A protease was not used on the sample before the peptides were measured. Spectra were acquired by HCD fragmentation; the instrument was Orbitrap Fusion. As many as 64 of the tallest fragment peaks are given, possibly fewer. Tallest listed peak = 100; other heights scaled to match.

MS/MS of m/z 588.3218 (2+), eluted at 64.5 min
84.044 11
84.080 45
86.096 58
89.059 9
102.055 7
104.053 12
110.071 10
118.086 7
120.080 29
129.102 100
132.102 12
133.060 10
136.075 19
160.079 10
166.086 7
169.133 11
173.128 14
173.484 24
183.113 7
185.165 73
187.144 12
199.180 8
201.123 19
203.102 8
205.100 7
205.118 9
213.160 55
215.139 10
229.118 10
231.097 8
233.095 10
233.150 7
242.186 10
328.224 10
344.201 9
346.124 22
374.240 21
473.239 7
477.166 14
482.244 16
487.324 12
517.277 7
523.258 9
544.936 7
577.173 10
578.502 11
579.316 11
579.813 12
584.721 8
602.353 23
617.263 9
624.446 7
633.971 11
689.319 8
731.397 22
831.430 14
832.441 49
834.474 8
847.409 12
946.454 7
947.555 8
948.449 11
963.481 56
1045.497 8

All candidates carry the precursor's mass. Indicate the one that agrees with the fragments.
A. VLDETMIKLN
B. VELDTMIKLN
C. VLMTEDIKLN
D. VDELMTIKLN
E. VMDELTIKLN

Option C, VLMTEDIKLN. b and y ions matched to peaks: 7 for A, 5 for B, 11 for C, 4 for D and 4 for E.

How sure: 99%
What each peak is: E-H2O immonium 84.044; K-NH3 immonium 84.080; L/I immonium 86.096; E immonium 102.055; M immonium 104.053; y1 133.060; a2 185.165; internal TE-CO 203.102; internal MT-CO 205.100; b2 213.160; y2-NH3 229.118; internal TE 231.097; internal MT 233.095; internal IK 242.186; b3 344.201; internal TED 346.124; y3 374.240; y8-H2O++ 473.239; internal MTED 477.166; y8++ 482.244; y4 487.324; parent-H2O++ 579.316; parent-NH3++ 579.813; y5 602.353; b6 689.319; y6 731.397; y7 832.441; y8-NH3 946.454; y8 963.481